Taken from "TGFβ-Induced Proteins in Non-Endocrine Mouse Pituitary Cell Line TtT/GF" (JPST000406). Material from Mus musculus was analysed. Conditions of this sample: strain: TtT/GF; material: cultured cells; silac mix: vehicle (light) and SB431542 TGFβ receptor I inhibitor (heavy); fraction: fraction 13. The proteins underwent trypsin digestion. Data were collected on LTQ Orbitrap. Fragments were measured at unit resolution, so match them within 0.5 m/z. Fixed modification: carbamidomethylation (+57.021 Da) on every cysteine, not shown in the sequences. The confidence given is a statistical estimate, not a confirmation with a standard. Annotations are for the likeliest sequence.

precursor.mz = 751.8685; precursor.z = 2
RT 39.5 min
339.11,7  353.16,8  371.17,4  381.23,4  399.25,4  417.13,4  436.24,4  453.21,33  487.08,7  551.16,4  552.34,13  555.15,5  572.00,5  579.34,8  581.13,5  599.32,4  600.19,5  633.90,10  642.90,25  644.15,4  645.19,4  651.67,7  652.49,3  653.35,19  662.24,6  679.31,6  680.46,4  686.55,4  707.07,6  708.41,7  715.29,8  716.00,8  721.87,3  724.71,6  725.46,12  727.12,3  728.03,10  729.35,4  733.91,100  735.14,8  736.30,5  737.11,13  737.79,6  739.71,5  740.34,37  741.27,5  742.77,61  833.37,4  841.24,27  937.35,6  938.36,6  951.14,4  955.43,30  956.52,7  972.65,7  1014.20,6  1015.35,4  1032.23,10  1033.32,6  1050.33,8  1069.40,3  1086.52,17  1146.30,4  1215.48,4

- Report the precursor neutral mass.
  The calculation (m/z − 1.00728) × 2 returns 1501.722 Da.

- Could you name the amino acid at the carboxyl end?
  Arginine, R.

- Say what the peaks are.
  [(339.11, "y3"), (399.25, "b4-H2O"), (417.13, "b4"), (436.24, "y4-NH3"), (453.21, "y4"), (552.34, "y5"), (642.90, "y12-H2O^2"), (644.15, "b6-H2O"), (645.19, "b6-NH3"), (653.35, "y6"), (662.24, "b6"), (740.34, "y7"), (741.27, "y7 iso1"), (742.77, "parent-H2O^2"), (833.37, "b8-NH3"), (841.24, "y8"), (937.35, "y9-H2O"), (955.43, "y9"), (956.52, "y9 iso1"), (1050.33, "b10"), (1086.52, "y10"), (1215.48, "y11")]

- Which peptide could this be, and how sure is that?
  #1 LSSEMNTSTVNSAR(+6.02)	very strong

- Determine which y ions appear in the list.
  y3, y4, y5, y6, y7, y8, y9, y10 and y11.